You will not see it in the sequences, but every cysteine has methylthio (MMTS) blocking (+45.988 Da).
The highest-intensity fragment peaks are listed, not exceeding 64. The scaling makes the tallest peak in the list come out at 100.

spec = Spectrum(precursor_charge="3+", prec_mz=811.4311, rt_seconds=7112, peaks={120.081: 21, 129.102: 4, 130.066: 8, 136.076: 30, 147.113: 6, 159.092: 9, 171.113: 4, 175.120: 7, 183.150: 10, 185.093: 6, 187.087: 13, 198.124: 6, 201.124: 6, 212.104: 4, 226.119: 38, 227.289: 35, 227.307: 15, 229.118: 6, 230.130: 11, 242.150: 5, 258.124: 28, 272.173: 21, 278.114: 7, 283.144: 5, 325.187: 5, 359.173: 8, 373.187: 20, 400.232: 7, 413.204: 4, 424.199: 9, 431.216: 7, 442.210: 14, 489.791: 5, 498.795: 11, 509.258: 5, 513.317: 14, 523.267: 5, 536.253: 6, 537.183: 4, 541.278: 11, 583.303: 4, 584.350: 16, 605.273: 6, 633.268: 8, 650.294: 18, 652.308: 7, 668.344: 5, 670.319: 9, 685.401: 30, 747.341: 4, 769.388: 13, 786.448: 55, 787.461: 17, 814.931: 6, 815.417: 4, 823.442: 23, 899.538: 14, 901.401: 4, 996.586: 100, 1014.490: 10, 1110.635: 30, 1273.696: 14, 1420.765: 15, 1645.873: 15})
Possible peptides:
1. AWTTVEVPQFYNPLTTALQPR (very likely)
Modified residues: none | Molecular formula: C113H170N28O32 | Mass error: +7.3 ppm | Share of listed intensity explained: 77% | Bonds covered: 15 of 20 | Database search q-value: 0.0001
Annotated peaks:
| m/z | ion |
|---|---|
| 120.081 | immonium F |
| 136.076 | immonium Y |
| 159.092 | immonium W |
| 175.120 | y1 |
| 198.124 | PQ-CO internal |
| 201.124 | TV internal |
| 212.104 | NP internal |
| 226.119 | PQ internal |
| 229.118 | VE internal |
| 230.130 | a2 |
| 242.150 | LQ internal |
| 258.124 | b2 |
| 272.173 | y2 |
| 278.114 | YN internal |
| 325.187 | VPQ internal |
| 359.173 | b3 |
| 373.187 | PQF internal |
| 400.232 | y3 |
| 431.216 | TTVE internal |
| 442.210 | b4-H2O |
| 489.791 | y9-H2O++ |
| 498.795 | y9++ |
| 513.317 | y4 |
| 536.253 | PQFY internal |
| 541.278 | b5-H2O |
| 584.350 | y5 |
| 650.294 | PQFYN internal |
| 670.319 | b6-H2O |
| 685.401 | y6 |
| 769.388 | b7-H2O |
| 786.448 | y7 |
| 814.931 | y14-NH3++ |
| 823.442 | y14++ |
| 899.538 | y8 |
| 996.586 | y9 |
| 1110.635 | y10 |
| 1273.696 | y11 |
| 1420.765 | y12 |
| 1645.873 | y14 |

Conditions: The material is from Arabidopsis thaliana. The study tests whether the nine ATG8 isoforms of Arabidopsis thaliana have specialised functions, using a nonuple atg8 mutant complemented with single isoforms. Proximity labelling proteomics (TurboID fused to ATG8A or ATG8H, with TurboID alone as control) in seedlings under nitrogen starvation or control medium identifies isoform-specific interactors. The sample: strain: Col-0; material: seedlings, 7-day-old; extract: streptavidin pull-down of biotinylated proteins, on-bead trypsin digest. The proteins underwent trypsin digestion. Instrument: Orbitrap Exploris 480 (fragmentation by HCD).